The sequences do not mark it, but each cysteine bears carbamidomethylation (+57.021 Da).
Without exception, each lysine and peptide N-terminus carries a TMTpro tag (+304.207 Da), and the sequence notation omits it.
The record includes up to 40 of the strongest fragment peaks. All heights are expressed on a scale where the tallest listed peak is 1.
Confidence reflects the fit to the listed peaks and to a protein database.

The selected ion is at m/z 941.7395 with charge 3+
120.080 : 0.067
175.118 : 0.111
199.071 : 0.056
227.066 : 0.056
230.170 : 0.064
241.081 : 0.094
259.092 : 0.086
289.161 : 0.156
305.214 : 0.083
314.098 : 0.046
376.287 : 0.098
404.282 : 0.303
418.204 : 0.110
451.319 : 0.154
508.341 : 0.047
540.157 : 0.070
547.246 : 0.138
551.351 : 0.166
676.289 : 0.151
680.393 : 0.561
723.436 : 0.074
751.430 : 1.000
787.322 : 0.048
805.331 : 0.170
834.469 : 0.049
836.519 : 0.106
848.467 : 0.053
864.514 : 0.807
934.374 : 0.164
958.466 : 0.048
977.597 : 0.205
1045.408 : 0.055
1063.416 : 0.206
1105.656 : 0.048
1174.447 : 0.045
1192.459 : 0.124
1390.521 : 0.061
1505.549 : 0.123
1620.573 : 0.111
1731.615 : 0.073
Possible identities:
1) VFEALIQDDS(ph)EEEEEEEENR (confidence 0.99)
Mass error: -0.5 ppm
Source protein: ATP-binding cassette sub-family F member 1 (Abcf1, Q6P542)
Precursor neutral mass: 2822.197 Da
Order not fixed by the main ion series: D8-E11
Matched peaks: immonium F at 120.080, y(1) at 175.118, int. EE-H2O at 241.081, int. EE at 259.092, y(2) at 289.161, intact tag at 305.214, a(1) at 376.287, b(1) at 404.282, y(3) at 418.204, y(4) at 547.246, b(2) at 551.351, y(5) at 676.289, b(3) at 680.393, a(4) at 723.436, b(4) at 751.430, y(6)-H2O at 787.322, y(6) at 805.331, a(5) at 836.519, b(5) at 864.514, y(7) at 934.374, b(6) at 977.597, y(8)-H2O at 1045.408, y(8) at 1063.416, b(7) at 1105.656, y(9)-H2O at 1174.447, y(9) at 1192.459, y(11)-H3PO4 at 1390.521, y(12)-H3PO4 at 1505.549, y(13)-H3PO4 at 1620.573

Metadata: The sample was prepared from Mus musculus. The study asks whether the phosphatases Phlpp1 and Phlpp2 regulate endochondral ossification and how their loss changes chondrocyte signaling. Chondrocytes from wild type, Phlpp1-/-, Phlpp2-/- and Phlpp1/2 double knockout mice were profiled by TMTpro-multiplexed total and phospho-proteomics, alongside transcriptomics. Experimental condition: material: chondrocytes; extract: phosphopeptide enriched (Fe-NTA); fraction: 04. Peptides were generated by digestion with trypsin. The data come from Orbitrap Fusion Lumos.